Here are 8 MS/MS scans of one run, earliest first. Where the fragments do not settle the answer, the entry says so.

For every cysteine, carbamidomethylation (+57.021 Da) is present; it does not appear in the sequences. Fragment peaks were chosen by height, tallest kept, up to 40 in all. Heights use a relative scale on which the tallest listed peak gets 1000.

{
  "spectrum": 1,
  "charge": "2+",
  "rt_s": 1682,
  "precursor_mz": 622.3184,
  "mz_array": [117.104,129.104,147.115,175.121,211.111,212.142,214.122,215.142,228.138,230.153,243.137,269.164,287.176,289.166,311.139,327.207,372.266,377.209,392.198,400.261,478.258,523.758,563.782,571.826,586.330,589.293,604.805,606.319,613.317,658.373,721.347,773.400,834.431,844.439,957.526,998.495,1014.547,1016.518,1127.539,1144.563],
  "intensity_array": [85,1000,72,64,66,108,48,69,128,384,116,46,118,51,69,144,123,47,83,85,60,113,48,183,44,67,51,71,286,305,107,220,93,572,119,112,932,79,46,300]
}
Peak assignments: {"129.104": "y1-H2O", "147.115": "y1", "211.111": "b2-NH3", "228.138": "b2", "311.139": "internal QAQ(-nh3)", "377.209": "y3", "392.198": "b4-H2O", "478.258": "y4", "563.782": "y10-H2O++", "589.293": "y5-NH3", "606.319": "y5", "613.317": "precursor-H2O++", "721.347": "y6", "834.431": "y7", "998.495": "y9-H2O", "1127.539": "y10-NH3", "1144.563": "y10"}
Suggested sequence: VQAQ(-nh3)LDQTTEK, 0.75

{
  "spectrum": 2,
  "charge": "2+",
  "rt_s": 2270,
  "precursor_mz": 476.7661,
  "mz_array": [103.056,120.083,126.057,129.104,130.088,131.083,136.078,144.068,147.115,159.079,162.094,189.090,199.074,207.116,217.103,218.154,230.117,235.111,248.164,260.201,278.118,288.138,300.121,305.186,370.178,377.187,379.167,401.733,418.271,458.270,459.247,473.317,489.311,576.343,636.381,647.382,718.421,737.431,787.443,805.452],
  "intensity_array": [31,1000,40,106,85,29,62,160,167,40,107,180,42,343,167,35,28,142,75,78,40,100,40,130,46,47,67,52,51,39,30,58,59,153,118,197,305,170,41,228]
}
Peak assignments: {"120.083": "immonium F", "129.104": "y1-H2O", "130.088": "y1-NH3", "131.083": "internal SA-CO", "147.115": "y1", "159.079": "internal SA", "207.116": "a2", "217.103": "b2-H2O", "218.154": "y2", "230.117": "internal SAA", "235.111": "b2", "288.138": "b3-H2O", "305.186": "y3", "377.187": "b4", "418.271": "y4", "489.311": "y5", "576.343": "y6", "647.382": "y7", "718.421": "y8", "787.443": "y9-H2O", "805.452": "y9"}
Suggested sequence: FSAASALSAK, 0.99
Precursor error: +15.8 ppm; Intensity explained: 71%; Backbone bonds with an ion: 9 of 9

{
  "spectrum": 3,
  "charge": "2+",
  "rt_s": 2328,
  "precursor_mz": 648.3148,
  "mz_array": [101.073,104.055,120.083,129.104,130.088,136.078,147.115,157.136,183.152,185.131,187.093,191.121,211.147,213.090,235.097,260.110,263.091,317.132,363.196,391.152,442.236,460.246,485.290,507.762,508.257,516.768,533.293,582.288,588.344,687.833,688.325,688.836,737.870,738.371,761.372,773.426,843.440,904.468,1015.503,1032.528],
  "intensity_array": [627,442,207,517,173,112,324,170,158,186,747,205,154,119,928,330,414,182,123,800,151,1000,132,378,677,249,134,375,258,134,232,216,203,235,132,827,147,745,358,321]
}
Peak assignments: {"104.055": "immonium M", "120.083": "immonium F", "191.121": "a2", "485.290": "y4", "761.372": "y6"}
Suggested sequence: AFDSIEM(ox)PVNR as its M+1 isotope, 0.30

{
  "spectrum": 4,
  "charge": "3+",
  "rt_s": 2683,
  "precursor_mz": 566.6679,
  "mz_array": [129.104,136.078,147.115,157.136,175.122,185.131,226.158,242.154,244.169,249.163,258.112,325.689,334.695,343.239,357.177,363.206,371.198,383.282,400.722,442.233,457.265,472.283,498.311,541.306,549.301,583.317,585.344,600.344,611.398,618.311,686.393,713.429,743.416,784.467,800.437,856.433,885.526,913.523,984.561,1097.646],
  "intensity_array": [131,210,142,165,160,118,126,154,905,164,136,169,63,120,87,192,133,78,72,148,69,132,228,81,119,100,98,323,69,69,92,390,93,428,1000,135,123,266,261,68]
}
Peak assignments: {"129.104": "y1-H2O", "147.115": "y1", "157.136": "internal LA-CO", "185.131": "internal LA", "226.158": "y2-H2O", "242.154": "internal LQ", "244.169": "y2", "258.112": "internal QE", "334.695": "b6-H2O++", "343.239": "y3", "363.206": "b7-H2O++", "371.198": "internal LQE", "383.282": "b3", "400.722": "b8++", "442.233": "internal ALQE", "457.265": "b9++", "472.283": "y4", "498.311": "b4", "583.317": "y5-NH3", "585.344": "b5", "600.344": "y5", "686.393": "b6", "713.429": "y6", "743.416": "b7", "784.467": "y7", "800.437": "b8", "885.526": "a9", "913.523": "b9", "984.561": "b10", "1097.646": "b11"}
Suggested sequence: RIIDSTGGLALQEVPK as its M+1 isotope, 0.99
Intensity explained: 83%; Backbone bonds with an ion: 13 of 15

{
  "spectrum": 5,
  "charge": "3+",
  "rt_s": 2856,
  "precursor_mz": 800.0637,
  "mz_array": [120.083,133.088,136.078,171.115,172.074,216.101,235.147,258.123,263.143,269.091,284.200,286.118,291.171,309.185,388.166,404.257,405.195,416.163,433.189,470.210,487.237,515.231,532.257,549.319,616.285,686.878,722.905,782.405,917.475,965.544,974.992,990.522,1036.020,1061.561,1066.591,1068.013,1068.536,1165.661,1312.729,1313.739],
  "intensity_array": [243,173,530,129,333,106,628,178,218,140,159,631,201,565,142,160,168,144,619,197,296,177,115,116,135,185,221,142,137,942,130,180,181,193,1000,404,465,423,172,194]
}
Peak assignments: {"120.083": "immonium F", "136.078": "immonium Y", "235.147": "a2", "263.143": "b2", "722.905": "y13++", "917.475": "y17++", "974.992": "y18++"}
Suggested sequence: VYGEDGGQM(ox)PPKEADALTTFVR as its M+1 isotope, 0.60

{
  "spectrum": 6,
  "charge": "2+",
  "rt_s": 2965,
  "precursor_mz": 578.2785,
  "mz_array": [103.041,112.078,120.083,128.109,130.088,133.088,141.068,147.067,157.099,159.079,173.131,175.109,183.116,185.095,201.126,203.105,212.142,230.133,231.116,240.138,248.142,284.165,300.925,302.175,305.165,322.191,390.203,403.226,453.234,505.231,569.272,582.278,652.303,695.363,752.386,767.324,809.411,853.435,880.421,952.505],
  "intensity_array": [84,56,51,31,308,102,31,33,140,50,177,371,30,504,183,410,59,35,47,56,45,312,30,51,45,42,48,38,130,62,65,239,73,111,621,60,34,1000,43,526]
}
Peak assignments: {"120.083": "immonium F", "130.088": "y1-NH3", "248.142": "a2", "390.203": "y4", "505.231": "y5", "569.272": "precursor-H2O++", "652.303": "y6", "767.324": "y7", "880.421": "y8"}
Suggested sequence: QFLDFN(deam)GADK, 0.85
Precursor error: +15.6 ppm; Intensity explained: 12%; Backbone bonds with an ion: 5 of 9

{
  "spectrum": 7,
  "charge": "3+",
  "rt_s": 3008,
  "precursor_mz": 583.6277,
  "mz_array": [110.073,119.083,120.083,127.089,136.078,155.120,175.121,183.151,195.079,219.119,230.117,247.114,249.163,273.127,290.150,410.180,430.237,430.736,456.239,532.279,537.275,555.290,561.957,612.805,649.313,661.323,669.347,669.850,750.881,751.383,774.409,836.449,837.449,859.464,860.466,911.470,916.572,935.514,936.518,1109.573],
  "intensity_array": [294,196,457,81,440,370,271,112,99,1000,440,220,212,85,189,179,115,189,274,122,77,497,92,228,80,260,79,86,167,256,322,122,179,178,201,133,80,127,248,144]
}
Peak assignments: {"110.073": "immonium H", "136.078": "immonium Y", "175.121": "y1", "219.119": "a2", "247.114": "b2", "290.150": "y2", "410.180": "b3", "456.239": "y7++", "532.279": "y4", "555.290": "y9++", "612.805": "y10++", "661.323": "y5", "669.347": "y11++", "669.850": "y11++ iso1", "750.881": "y12++", "751.383": "y12++ iso1", "774.409": "y6", "911.470": "y7", "1109.573": "y9"}
Suggested sequence: M(ox)VYIDPTHLELEDR as its M+2 isotope, 0.99
Intensity explained: 58%; Backbone bonds with an ion: 10 of 13

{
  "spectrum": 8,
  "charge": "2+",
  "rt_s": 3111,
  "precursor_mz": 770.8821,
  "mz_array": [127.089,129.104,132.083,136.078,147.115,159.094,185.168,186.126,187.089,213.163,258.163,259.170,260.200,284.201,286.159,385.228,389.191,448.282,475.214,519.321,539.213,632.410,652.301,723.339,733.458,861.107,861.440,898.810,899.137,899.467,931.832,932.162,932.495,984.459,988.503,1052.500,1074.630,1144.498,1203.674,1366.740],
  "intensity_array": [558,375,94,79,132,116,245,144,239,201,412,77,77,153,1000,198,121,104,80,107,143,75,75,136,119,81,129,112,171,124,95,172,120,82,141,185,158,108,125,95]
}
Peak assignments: {"389.191": "b4", "475.214": "y4-CH4SO", "539.213": "y4", "652.301": "y5", "723.339": "y6", "988.503": "y9-CH4SO", "1052.500": "y9"}
Suggested sequence: SGLMVSEIALGCM(ox)R as its M+1 isotope, 0.90
Intensity explained: 13%; Backbone bonds with an ion: 5 of 13

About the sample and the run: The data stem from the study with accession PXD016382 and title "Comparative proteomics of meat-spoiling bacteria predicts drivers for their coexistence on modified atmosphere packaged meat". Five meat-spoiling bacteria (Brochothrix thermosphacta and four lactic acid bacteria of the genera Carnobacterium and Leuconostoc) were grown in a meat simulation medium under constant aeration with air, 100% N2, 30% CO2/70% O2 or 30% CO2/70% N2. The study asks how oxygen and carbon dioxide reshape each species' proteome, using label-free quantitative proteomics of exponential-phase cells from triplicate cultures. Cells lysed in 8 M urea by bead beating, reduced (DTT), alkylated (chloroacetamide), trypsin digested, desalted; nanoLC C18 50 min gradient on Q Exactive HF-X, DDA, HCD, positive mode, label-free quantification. Experimental condition: material: bacterial cells; medium: meat simulation medium; time: exponential growth phase. The protein sample was treated with trypsin for digestion. The spectra come from Q Exactive HF-X, and fragmentation was by HCD.